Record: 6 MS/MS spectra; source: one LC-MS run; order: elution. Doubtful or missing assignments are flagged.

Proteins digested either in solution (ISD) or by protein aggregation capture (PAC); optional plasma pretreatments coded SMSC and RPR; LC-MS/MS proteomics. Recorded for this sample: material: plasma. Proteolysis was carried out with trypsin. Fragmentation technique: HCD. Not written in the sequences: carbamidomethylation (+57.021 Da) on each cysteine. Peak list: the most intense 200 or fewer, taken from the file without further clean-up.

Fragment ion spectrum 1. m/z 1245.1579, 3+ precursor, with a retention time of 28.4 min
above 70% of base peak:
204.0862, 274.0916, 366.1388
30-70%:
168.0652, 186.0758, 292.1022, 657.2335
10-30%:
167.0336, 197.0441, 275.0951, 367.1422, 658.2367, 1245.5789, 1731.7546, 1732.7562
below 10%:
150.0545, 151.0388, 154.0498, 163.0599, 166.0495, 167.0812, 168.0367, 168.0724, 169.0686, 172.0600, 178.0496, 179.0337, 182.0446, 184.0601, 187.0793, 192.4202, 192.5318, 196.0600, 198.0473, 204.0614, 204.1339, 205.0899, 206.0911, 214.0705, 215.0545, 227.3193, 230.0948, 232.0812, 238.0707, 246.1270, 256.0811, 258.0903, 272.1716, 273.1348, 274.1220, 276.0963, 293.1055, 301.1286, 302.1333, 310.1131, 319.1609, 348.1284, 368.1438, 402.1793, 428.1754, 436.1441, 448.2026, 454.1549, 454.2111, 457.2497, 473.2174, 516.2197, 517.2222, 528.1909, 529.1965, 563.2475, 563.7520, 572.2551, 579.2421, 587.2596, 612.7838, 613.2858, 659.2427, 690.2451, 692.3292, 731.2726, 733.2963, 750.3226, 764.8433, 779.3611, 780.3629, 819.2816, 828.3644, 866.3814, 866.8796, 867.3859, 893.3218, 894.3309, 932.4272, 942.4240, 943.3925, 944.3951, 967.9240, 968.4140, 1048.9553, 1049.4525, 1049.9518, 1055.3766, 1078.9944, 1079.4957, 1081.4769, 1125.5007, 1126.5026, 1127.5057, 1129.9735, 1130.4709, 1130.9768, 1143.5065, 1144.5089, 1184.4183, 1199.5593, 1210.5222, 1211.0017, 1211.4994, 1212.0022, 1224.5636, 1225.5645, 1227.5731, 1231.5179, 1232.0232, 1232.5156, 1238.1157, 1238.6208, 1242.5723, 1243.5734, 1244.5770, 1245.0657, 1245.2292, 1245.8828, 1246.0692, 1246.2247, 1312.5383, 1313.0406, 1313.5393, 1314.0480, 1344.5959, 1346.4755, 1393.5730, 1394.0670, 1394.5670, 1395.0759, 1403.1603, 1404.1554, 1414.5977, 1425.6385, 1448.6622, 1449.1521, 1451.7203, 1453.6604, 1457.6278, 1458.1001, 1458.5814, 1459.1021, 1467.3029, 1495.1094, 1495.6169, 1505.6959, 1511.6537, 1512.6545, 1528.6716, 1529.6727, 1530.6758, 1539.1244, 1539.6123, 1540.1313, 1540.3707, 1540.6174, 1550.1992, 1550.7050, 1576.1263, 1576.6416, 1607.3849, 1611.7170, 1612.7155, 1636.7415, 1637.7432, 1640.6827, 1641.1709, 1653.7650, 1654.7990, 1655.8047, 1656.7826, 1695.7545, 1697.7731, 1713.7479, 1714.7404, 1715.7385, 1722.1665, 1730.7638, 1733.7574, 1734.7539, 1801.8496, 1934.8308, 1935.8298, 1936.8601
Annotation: nothing assigned
Top candidate: none found
Precursor neutral mass: 3732.452 Da

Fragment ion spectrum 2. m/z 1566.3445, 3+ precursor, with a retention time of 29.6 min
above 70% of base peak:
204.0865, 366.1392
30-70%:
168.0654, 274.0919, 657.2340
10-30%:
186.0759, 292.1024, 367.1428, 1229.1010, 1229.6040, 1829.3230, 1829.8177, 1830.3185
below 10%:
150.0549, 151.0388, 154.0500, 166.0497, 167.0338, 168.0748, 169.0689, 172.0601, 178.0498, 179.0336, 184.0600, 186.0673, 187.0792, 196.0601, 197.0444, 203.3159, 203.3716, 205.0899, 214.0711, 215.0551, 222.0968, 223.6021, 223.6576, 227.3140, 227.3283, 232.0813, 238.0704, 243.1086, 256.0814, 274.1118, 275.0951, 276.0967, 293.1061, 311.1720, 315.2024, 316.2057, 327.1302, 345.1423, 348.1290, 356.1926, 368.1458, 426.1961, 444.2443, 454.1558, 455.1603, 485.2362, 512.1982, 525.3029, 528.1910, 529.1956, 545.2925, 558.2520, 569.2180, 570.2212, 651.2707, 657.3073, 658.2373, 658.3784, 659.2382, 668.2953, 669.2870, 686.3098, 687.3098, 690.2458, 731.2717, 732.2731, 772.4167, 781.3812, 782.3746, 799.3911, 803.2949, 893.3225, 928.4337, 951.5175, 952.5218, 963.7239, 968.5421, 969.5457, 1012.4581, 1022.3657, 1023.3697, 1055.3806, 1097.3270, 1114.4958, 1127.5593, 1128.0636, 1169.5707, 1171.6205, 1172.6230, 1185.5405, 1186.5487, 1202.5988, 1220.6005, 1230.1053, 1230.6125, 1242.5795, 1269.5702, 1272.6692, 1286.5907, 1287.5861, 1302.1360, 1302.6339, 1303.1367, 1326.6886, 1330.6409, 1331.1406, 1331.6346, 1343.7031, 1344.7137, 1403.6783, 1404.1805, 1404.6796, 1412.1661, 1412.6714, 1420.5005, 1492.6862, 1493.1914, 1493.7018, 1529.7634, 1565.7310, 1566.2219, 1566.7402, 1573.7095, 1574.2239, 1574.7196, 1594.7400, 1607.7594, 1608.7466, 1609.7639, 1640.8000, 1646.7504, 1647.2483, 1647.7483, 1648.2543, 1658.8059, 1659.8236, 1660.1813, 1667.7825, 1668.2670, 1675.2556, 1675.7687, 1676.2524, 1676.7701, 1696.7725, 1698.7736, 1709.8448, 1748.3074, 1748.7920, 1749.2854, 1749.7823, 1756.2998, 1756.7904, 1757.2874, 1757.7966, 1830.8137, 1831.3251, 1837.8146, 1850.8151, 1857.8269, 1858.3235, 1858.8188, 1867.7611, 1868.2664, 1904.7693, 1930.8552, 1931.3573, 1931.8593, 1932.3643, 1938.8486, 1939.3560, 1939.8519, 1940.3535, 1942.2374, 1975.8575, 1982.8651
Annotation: 315.2024 (y3 +PAK), 444.2443 (y4 +E), 545.2925 (y5 +T), 658.3784 (y6 +L), 968.5421 (y9 +PVN), 1326.6886 (y13), 686.3098 (b7), 799.3911 (b8 +I), 928.4337 (b9 +E), 1114.4958 (b11 +GE), 1185.5405 (b12 +A), 1286.5907 (b13 +T), 951.5175 (y9-NH3), 327.1302 (b4-H2O), 668.2953 (b7-H2O), 782.3746 (b8-NH3), 1269.5702 (b13-NH3), 168.0654 (ox HexNAc-2H2O), 186.0759 (ox HexNAc-H2O), 204.0865 (ox HexNAc), 366.1392 (ox HexHexNAc), 512.1982 (ox HexHexNAcFuc), 528.1910 (ox Hex2HexNAc), 1127.5593 (Y0++), 1229.1010 (Y1++), 1302.1360 (Y1+Fuc++), 1330.6409 (Y2++), 1492.6862 (Y4++), 1573.7095 (Y5++), 243.1086 (int NQ), 311.1720 (int PVN), 356.1926 (int NQI), 485.2362 (int NQIE), 525.3029 (int PVNLT), 169.0689 (ox HexNAc-2H2O 13C), 187.0792 (ox HexNAc-H2O 13C), 205.0899 (ox HexNAc 13C), 316.2057 (y3 13C), 367.1428 (ox HexHexNAc 13C), 368.1458 (ox HexHexNAc 13C2), 529.1956 (ox Hex2HexNAc 13C), 687.3098 (b7 13C), 952.5218 (y9-NH3 13C), 969.5457 (y9 13C), 1128.0636 (Y0++ 13C), 1186.5487 (b12 13C), 1229.6040 (Y1++ 13C), 1230.1053 (Y1++ 13C2), 1230.6125 (Y1++ 13C3), 1287.5861 (b13 13C), 1302.6339 (Y1+Fuc++ 13C), 1303.1367 (Y1+Fuc++ 13C2), 1331.1406 (Y2++ 13C), 1331.6346 (Y2++ 13C2), 1493.1914 (Y4++ 13C), 1493.7018 (Y4++ 13C2), 1574.2239 (Y5++ 13C), 1574.7196 (Y5++ 13C2)
Top candidate: ADGTVNQIEGEATPVNLTEPAK plus an N-glycan near 2442 Da; its composition is open, taking the precursor as the M+1 isotope peak [90%]
Precursor neutral mass: 4696.012 Da

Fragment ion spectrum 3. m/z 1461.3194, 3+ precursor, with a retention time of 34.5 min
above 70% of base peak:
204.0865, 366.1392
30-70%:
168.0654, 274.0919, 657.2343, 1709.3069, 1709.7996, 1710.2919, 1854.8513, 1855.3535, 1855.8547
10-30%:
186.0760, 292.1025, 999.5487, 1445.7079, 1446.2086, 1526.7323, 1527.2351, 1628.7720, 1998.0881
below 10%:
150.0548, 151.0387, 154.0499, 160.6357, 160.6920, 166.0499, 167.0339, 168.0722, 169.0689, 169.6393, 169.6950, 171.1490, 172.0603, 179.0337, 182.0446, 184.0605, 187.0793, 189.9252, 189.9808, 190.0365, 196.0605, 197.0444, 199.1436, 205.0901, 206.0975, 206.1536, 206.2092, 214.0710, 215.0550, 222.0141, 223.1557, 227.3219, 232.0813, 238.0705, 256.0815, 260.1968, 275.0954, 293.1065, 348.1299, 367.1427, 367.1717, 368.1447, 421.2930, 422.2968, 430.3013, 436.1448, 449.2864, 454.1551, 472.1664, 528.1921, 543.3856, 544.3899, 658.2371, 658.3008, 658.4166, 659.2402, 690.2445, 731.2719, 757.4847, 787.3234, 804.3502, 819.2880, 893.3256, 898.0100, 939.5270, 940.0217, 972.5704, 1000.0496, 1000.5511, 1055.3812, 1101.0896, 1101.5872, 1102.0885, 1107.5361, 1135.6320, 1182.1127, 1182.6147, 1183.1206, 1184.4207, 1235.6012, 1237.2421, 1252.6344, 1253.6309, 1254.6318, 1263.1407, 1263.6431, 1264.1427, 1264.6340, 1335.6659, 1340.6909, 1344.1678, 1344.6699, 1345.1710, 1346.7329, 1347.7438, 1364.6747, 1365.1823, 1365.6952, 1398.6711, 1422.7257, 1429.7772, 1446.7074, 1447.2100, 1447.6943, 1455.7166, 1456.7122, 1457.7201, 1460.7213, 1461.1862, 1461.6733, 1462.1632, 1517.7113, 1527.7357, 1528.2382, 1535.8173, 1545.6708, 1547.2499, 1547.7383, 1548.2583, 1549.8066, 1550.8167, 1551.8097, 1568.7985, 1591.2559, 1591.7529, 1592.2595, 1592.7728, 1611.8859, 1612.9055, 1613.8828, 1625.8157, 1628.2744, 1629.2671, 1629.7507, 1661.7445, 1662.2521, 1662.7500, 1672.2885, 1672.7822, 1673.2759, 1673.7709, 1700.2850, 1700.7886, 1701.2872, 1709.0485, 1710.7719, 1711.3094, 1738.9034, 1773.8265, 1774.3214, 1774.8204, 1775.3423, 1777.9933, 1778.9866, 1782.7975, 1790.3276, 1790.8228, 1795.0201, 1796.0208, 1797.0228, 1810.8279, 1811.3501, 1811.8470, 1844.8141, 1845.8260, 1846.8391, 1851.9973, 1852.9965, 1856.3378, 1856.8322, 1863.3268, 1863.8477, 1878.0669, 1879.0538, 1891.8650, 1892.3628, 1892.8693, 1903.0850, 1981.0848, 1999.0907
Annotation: 260.1968 (y2 +IK), 430.3013 (y4 +GL), 543.3856 (y5 +I), 1346.7329 (y12), 449.2864 (b4), 1252.6344 (b11), 421.2930 (a4), 168.0654 (ox HexNAc-2H2O), 186.0760 (ox HexNAc-H2O), 204.0865 (ox HexNAc), 274.0919 (ox NeuAc-H2O), 292.1025 (ox NeuAc), 366.1392 (ox HexHexNAc), 528.1921 (ox Hex2HexNAc), 657.2343 (ox HexHexNAcNeuAc), 999.5487 (Y1++), 1101.0896 (Y2++), 1182.1127 (Y3++), 1263.1407 (Y4++), 1344.1678 (Y5++), 1795.0201 (Y0), 1998.0881 (Y1), 169.0689 (ox HexNAc-2H2O 13C), 187.0793 (ox HexNAc-H2O 13C), 205.0901 (ox HexNAc 13C), 275.0954 (ox NeuAc-H2O 13C), 293.1065 (ox NeuAc 13C), 367.1427 (ox HexHexNAc 13C), 368.1447 (ox HexHexNAc 13C2), 422.2968 (a4 13C), 544.3899 (y5 13C), 658.2371 (ox HexHexNAcNeuAc 13C), 659.2402 (ox HexHexNAcNeuAc 13C2), 1000.0496 (Y1++ 13C), 1000.5511 (Y1++ 13C2), 1101.5872 (Y2++ 13C), 1102.0885 (Y2++ 13C2), 1182.6147 (Y3++ 13C), 1183.1206 (Y3++ 13C2), 1253.6309 (b11 13C), 1254.6318 (b11 13C2), 1263.6431 (Y4++ 13C), 1264.1427 (Y4++ 13C2), 1264.6340 (Y4++ 13C3), 1344.6699 (Y5++ 13C), 1345.1710 (Y5++ 13C2), 1347.7438 (y12 13C), 1796.0208 (Y0 13C), 1797.0228 (Y0 13C2), 1999.0907 (Y1 13C)
Top candidate: VVLHPNYSQVDIGLIK with an N-glycan of about 2587 Da, composition not settled [90%]
Precursor neutral mass: 4380.936 Da

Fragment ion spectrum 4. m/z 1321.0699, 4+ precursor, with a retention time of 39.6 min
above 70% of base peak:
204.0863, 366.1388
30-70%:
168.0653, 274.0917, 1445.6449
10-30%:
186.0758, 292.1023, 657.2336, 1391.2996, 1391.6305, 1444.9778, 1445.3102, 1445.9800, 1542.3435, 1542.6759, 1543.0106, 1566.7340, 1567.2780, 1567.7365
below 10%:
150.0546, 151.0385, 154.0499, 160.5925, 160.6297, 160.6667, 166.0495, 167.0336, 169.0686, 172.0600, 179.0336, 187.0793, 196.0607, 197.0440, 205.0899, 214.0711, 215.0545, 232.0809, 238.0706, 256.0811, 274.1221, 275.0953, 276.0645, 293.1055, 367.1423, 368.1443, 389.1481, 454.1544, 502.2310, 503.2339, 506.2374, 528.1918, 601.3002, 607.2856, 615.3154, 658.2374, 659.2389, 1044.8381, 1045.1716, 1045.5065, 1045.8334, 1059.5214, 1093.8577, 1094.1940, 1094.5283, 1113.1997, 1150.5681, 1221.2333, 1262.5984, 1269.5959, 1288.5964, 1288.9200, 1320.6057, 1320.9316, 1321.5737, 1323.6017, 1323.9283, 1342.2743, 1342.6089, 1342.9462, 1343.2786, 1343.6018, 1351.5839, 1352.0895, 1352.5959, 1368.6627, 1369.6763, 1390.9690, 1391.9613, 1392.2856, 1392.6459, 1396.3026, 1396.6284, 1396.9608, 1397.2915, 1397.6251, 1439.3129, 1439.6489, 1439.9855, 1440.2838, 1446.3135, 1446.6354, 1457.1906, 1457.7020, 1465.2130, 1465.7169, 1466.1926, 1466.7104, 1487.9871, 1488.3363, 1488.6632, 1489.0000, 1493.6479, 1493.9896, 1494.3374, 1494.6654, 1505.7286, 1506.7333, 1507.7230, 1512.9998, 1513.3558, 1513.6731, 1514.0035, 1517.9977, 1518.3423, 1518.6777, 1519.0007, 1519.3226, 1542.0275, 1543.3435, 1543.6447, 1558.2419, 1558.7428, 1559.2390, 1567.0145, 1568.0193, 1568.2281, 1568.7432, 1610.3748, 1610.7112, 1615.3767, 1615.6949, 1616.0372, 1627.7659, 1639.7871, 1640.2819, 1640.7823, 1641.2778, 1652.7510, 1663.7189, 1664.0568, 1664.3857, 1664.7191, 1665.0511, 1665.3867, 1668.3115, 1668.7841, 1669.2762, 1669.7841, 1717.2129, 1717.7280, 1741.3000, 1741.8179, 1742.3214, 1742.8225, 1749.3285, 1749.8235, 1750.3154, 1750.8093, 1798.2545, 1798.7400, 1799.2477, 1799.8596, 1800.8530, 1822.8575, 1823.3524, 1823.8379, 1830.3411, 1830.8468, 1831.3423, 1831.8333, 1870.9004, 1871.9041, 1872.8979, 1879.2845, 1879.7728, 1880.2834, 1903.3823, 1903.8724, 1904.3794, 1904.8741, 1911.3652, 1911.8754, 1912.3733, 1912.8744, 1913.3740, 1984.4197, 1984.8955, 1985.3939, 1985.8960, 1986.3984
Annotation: 506.2374 (y4), 607.2856 (y5 +T), 1059.5214 (y9), 274.1221 (b2 +IC), 389.1481 (b3 +D), 502.2310 (b4 +L), 615.3154 (b5 +L), 1150.5681 (b10), 1368.6627 (b12 +FA), 1505.7286 (b13 +H), 1799.8596 (b15 +FF), 1870.9004 (b16 +A), 168.0653 (ox HexNAc-2H2O), 186.0758 (ox HexNAc-H2O), 204.0863 (ox HexNAc), 274.0917 (ox NeuAc-H2O), 292.1023 (ox NeuAc), 366.1388 (ox HexHexNAc), 528.1918 (ox Hex2HexNAc), 657.2336 (ox HexHexNAcNeuAc), 1044.8381 (Y1+++), 1465.2130 (Y0++), 1639.7871 (Y1+Fuc++), 1749.3285 (Y3++), 1830.3411 (Y4++), 1911.3652 (Y5++), 276.0645 (int CD), 169.0686 (ox HexNAc-2H2O 13C), 187.0793 (ox HexNAc-H2O 13C), 205.0899 (ox HexNAc 13C), 275.0953 (ox NeuAc-H2O 13C), 293.1055 (ox NeuAc 13C), 367.1423 (ox HexHexNAc 13C), 368.1443 (ox HexHexNAc 13C2), 503.2339 (b4 13C), 658.2374 (ox HexHexNAcNeuAc 13C), 659.2389 (ox HexHexNAcNeuAc 13C2), 1045.1716 (Y1+++ 13C), 1045.5065 (Y1+++ 13C2), 1045.8334 (Y1+++ 13C3), 1369.6763 (b12 13C), 1465.7169 (Y0++ 13C), 1506.7333 (b13 13C), 1640.2819 (Y1+Fuc++ 13C), 1640.7823 (Y1+Fuc++ 13C2), 1641.2778 (Y1+Fuc++ 13C3), 1749.8235 (Y3++ 13C), 1750.3154 (Y3++ 13C2), 1750.8093 (Y3++ 13C3), 1800.8530 (b15 13C), 1830.8468 (Y4++ 13C), 1831.3423 (Y4++ 13C2), 1831.8333 (Y4++ 13C3), 1871.9041 (b16 13C), 1872.8979 (b16 13C2), 1911.8754 (Y5++ 13C), 1912.3733 (Y5++ 13C2), 1912.8744 (Y5++ 13C3)
Top candidate: ICDLLVANNHFAHFFAPQN[Glycan:HexNAc4Hex5Fuc1NeuAc2]LTNMNK via the M+1 peak [90%]
Modifications: an N-glycan of composition HexNAc4Hex5Fuc1NeuAc2 on N19; Precursor neutral mass: 5280.250 Da (M+1 peak)

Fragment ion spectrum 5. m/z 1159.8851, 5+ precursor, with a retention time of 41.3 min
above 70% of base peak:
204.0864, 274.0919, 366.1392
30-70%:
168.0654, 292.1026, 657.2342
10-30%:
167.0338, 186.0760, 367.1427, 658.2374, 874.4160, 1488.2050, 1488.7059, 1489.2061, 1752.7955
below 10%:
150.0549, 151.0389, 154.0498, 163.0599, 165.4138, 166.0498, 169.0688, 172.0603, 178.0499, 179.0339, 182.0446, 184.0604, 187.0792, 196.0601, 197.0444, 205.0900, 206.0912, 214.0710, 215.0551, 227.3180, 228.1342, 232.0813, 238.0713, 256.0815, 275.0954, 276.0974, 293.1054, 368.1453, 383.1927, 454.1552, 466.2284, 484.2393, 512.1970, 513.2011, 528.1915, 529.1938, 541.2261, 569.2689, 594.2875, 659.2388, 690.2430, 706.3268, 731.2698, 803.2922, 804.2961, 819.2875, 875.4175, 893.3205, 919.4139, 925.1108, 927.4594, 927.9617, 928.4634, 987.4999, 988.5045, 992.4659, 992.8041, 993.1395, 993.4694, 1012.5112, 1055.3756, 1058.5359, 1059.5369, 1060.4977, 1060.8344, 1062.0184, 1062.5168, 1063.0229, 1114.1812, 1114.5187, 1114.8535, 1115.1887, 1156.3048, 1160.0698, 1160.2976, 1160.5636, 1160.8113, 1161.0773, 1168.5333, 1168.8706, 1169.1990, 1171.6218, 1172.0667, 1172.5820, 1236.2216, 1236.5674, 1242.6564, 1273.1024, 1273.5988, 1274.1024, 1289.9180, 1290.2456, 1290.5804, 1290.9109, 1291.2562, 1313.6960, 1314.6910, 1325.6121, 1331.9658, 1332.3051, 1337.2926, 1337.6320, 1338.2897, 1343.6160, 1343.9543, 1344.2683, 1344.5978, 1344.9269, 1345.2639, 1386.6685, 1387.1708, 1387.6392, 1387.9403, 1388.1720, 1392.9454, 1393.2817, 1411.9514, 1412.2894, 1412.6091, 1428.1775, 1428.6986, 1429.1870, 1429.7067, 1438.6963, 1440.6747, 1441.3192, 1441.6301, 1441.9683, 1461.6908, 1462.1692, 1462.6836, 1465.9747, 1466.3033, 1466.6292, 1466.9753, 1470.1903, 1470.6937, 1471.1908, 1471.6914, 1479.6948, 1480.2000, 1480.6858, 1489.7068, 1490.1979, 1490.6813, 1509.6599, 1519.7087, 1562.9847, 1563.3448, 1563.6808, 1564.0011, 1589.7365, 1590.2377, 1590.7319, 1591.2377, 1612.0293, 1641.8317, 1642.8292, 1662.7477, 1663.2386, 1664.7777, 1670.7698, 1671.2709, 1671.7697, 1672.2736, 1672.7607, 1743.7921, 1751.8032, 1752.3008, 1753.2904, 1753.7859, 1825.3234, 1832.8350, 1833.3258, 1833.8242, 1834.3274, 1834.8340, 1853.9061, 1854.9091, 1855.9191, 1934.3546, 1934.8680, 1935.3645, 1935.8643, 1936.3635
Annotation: 569.2689 (y5), 874.4160 (y8 +PAH), 987.4999 (y9 +L), 1058.5359 (y10 +A), 1171.6218 (y11 +L), 1242.6564 (y12 +A), 1313.6960 (y13 +A), 1641.8317 (y16 +NVD), 1853.9061 (y18 +PD), 927.4594 (y18++), 1012.5112 (y20++ +GI), 1273.1024 (y25++), 919.4139 (b9), 1441.6301 (b14-H2O), 168.0654 (ox HexNAc-2H2O), 186.0760 (ox HexNAc-H2O), 204.0864 (ox HexNAc), 274.0919 (ox NeuAc-H2O), 292.1026 (ox NeuAc), 366.1392 (ox HexHexNAc), 528.1915 (ox Hex2HexNAc), 657.2342 (ox HexHexNAcNeuAc), 992.4659 (Y1+++), 1386.6685 (Y0++), 1488.2050 (Y1++), 1589.7365 (Y2++), 1670.7698 (Y3++), 1751.8032 (Y4++), 1832.8350 (Y5++), 383.1927 (int DGIP), 541.2261 (int PDNVD), 169.0688 (ox HexNAc-2H2O 13C), 187.0792 (ox HexNAc-H2O 13C), 205.0900 (ox HexNAc 13C), 206.0912 (ox HexNAc 13C2), 275.0954 (ox NeuAc-H2O 13C), 276.0974 (ox NeuAc-H2O 13C2), 293.1054 (ox NeuAc 13C), 367.1427 (ox HexHexNAc 13C), 368.1453 (ox HexHexNAc 13C2), 529.1938 (ox Hex2HexNAc 13C), 658.2374 (ox HexHexNAcNeuAc 13C), 659.2388 (ox HexHexNAcNeuAc 13C2), 875.4175 (y8 13C), 927.9617 (y18++ 13C), 928.4634 (y18++ 13C2), 988.5045 (y9 13C), 992.8041 (Y1+++ 13C), 993.1395 (Y1+++ 13C2), 993.4694 (Y1+++ 13C3), 1059.5369 (y10 13C), 1273.5988 (y25++ 13C), 1274.1024 (y25++ 13C2), 1314.6910 (y13 13C), 1387.1708 (Y0++ 13C), 1488.7059 (Y1++ 13C), 1489.2061 (Y1++ 13C2), 1489.7068 (Y1++ 13C3), 1590.2377 (Y2++ 13C), 1590.7319 (Y2++ 13C2), 1591.2377 (Y2++ 13C3), 1642.8292 (y16 13C), 1671.2709 (Y3++ 13C), 1671.7697 (Y3++ 13C2), 1672.2736 (Y3++ 13C3), 1752.3008 (Y4++ 13C), 1752.7955 (Y4++ 13C2), 1753.2904 (Y4++ 13C3), 1833.3258 (Y5++ 13C), 1833.8242 (Y5++ 13C2), 1834.3274 (Y5++ 13C3), 1854.9091 (y18 13C), 1855.9191 (y18 13C2)
Top candidate: NISDGFDGIPDNVDAALALPAHSYSGR carrying about 3023 Da of N-glycan of unsettled composition [90%]
Precursor neutral mass: 5794.389 Da

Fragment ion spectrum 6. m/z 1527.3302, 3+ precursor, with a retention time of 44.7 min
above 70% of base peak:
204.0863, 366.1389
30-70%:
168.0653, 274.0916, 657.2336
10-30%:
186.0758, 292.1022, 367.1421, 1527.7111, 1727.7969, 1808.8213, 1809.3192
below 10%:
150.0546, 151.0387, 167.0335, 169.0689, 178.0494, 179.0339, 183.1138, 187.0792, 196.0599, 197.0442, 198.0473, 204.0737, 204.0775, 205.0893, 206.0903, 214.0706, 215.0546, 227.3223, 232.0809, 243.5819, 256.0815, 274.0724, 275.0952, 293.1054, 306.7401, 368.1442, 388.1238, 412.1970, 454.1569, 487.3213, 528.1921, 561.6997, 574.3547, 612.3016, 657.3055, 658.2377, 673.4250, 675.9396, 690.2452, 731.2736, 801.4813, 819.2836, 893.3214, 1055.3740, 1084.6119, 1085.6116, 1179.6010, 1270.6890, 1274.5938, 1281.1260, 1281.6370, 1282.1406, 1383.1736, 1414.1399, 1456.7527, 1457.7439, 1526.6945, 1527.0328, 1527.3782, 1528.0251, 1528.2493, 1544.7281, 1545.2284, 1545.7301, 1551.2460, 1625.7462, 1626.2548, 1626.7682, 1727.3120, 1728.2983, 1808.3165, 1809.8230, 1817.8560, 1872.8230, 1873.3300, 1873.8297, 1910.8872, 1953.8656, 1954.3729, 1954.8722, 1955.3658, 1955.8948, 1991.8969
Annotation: 487.3213 (y4), 574.3547 (y5 +S), 673.4250 (y6 +V), 801.4813 (y7 +Q), 1084.6119 (y9 +PW), 1270.6890 (y10 +W), 1456.7527 (y12 +GE), 612.3016 (b7-NH3), 168.0653 (ox HexNAc-2H2O), 186.0758 (ox HexNAc-H2O), 204.0863 (ox HexNAc), 274.0916 (ox NeuAc-H2O), 292.1022 (ox NeuAc), 366.1389 (ox HexHexNAc), 528.1921 (ox Hex2HexNAc), 657.2336 (ox HexHexNAcNeuAc), 1179.6010 (Y0++), 1281.1260 (Y1++), 1544.7281 (Y4++), 1625.7462 (Y5++), 412.1970 (int PWQ), 169.0689 (ox HexNAc-2H2O 13C), 187.0792 (ox HexNAc-H2O 13C), 205.0893 (ox HexNAc 13C), 206.0903 (ox HexNAc 13C2), 275.0952 (ox NeuAc-H2O 13C), 293.1054 (ox NeuAc 13C), 367.1421 (ox HexHexNAc 13C), 368.1442 (ox HexHexNAc 13C2), 658.2377 (ox HexHexNAcNeuAc 13C), 1085.6116 (y9 13C), 1281.6370 (Y1++ 13C), 1282.1406 (Y1++ 13C2), 1457.7439 (y12 13C), 1545.2284 (Y4++ 13C), 1545.7301 (Y4++ 13C2), 1626.2548 (Y5++ 13C), 1626.7682 (Y5++ 13C2)
Top candidate: IVGGTNSSWGEWPWQVSLQVK with an N-glycan of about 2222 Da, composition not settled [90%]
Precursor neutral mass: 4578.969 Da